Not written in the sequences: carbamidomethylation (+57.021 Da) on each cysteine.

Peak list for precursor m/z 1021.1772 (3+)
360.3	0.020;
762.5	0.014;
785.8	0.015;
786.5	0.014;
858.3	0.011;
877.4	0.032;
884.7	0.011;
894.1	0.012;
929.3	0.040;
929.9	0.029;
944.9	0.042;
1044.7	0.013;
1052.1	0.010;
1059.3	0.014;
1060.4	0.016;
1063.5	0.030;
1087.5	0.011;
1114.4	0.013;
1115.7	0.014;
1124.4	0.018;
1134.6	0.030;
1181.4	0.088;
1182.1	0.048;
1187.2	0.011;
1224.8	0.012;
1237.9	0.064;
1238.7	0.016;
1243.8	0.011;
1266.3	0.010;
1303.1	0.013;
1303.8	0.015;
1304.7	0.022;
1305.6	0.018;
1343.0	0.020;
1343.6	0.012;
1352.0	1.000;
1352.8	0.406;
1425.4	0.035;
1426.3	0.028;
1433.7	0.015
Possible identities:
  VLM[+15.9949]PMINEAVYTLHEGIASVDAIDNAMK (prob. 0.98)
Chemical formula: C133H217N33O43S3 | Calculated mass: 3060.4970 Da | Bond coverage: 9 of 27 | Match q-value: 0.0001 | Protein: 3-hydroxybutyryl-CoA dehydrogenase (Bd1850, Q6MM00) | Residues: 193-220 | Taxon: Bdellovibrio bacteriovorus | Neutral mass: 3060.510 Da
Annotated peaks:
877.4	y8
1063.5	y10
1134.6	y11
1181.4	y22^2
1237.9	y23^2
1304.7	y13
1305.6	y13+i
1352.0	y25^2
1425.4	y26^2
1433.7	y14

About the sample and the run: Conditions of this sample: organism: Bdellovibrio bacteriovorus; material: cells; extract: sucrose gradient top fraction (soluble cytosolic proteins); method: LTQ Orbitrap Velos, CID, 120 min stepped gradient. For digestion, trypsin was used. MS2 fragmentation method: CID. Fragment masses are of low resolution, good to about 0.5 m/z.